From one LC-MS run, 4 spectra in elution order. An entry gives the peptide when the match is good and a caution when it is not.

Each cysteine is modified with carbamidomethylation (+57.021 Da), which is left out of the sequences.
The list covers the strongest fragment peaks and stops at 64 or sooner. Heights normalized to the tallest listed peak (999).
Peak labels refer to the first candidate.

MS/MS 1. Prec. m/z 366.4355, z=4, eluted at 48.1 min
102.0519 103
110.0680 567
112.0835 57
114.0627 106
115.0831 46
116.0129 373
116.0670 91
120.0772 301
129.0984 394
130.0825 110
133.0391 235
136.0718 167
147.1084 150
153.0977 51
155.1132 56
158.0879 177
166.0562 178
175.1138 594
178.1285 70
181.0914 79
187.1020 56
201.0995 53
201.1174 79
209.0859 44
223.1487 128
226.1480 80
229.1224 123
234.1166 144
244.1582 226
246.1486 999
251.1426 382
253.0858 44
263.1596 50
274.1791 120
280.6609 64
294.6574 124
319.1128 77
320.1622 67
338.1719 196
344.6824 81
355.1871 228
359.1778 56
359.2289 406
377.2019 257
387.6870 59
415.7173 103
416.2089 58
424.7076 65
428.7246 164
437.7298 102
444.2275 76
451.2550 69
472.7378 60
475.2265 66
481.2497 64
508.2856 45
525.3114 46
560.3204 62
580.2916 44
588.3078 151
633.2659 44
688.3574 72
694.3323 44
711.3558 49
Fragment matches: no assignments
Putative IDs: no peptide assigned

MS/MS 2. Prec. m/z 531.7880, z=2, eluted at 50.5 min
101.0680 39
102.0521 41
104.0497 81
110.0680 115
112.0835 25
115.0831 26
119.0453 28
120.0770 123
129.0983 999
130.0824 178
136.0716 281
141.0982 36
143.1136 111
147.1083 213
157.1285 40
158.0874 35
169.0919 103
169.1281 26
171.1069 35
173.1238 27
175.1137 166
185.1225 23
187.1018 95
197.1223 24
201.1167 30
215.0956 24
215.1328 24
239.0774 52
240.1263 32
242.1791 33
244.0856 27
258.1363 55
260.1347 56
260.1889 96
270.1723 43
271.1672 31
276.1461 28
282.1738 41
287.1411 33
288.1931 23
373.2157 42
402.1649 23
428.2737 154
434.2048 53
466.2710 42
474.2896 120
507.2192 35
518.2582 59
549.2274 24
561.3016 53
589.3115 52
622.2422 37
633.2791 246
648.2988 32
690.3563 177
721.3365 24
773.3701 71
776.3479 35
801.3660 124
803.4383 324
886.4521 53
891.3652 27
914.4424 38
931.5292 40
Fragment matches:
690.3563,y6
Putative IDs:
1) TVATVEDTVK | 0.45
2) something unlisted | 0.55

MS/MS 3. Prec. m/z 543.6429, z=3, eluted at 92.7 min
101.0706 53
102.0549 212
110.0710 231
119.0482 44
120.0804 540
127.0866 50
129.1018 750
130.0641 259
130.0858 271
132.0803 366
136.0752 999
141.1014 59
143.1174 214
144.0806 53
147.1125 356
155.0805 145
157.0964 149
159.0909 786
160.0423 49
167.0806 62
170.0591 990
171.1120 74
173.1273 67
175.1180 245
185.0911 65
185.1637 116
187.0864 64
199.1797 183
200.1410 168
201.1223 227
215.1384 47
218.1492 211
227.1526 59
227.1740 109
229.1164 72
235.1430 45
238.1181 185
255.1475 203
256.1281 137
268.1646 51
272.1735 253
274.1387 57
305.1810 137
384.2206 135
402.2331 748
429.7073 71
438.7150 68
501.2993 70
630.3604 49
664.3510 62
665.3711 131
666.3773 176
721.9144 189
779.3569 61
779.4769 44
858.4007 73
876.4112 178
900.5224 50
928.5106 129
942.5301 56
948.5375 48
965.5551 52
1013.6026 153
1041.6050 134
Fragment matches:
147.1125,y1 +K
218.1492,y2 +A
305.1810,y3 +S
402.2331,y4 +P
501.2993,y5 +V
665.3711,y12²⁺
721.9144,y13²⁺ +L
965.5551,b8
129.1018,y1-H2O
130.0858,y1-NH3
201.1223,y2-NH3
384.2206,y4-H2O
948.5375,b8-NH3
272.1735,a2
238.1181,int PSA-H2O
256.1281,int PSA
268.1646,int GPL
102.0549,Imm-E
136.0752,Imm-Y
159.0909,Imm-W
Putative IDs:
1) WLIRGPLEYVPSAK | 0.99

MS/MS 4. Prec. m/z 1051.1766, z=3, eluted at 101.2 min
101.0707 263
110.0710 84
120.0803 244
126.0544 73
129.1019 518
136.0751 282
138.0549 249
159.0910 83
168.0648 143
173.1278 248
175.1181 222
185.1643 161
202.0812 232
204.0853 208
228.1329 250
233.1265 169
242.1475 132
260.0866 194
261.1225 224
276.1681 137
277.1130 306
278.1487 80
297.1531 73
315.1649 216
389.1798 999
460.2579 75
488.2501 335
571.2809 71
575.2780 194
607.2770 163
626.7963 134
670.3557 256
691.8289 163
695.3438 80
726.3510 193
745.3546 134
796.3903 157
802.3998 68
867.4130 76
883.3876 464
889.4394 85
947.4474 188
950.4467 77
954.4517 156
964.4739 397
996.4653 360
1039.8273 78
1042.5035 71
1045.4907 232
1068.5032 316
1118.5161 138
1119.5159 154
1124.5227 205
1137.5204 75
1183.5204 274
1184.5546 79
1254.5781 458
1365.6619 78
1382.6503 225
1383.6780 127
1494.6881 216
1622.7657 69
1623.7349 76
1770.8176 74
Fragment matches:
175.1181,y1 +R
276.1681,y2 +T
695.3438,y7
796.3903,y8 +T
867.4130,y9 +A
954.4517,y10 +S
1068.5032,y11 +N
1183.5204,y12 +D
1254.5781,y13 +A
1382.6503,y14 +K
691.8289,y14²⁺
950.4467,y18²⁺
607.2770,b5
883.3876,b7 +FE
996.4653,b8 +L
1124.5227,b9 +Q
626.7963,b10²⁺ +Q
1365.6619,b11 +L
1494.6881,b12 +E
1622.7657,b13 +Q
1042.5035,b17²⁺
1045.4907,precursor-NH3³⁺
315.1649,int KAD
101.0707,Imm-Q
120.0803,Imm-F
Putative IDs:
1) RFSSEFELQQLEQFKADNSATGFGTGTR | 0.99

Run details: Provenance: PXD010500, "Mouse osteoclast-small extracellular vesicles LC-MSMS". The material is from Mus musculus. Conditions of this sample: strain: RAW264.7; material: small extracellular vesicles from maturing osteoclasts; treatment: RANKL 100 ng/mL and M-CSF 10 ng/mL; medium: alpha-MEM with 10% FBS; extract: 100,000 g pellet, tryptic digest. Protein cleavage by trypsin. The mass spectrometer was Q Exactive.